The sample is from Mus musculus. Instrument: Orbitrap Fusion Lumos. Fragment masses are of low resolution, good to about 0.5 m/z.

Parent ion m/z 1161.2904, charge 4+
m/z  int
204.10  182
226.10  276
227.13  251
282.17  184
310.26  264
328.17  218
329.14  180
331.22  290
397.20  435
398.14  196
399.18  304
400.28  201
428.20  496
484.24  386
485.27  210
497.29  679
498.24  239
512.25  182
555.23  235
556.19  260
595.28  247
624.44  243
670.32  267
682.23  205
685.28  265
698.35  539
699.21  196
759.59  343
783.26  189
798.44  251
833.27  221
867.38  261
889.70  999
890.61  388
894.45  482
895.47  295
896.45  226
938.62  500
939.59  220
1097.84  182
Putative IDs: unidentified
Neutral mass: 4641.132 Da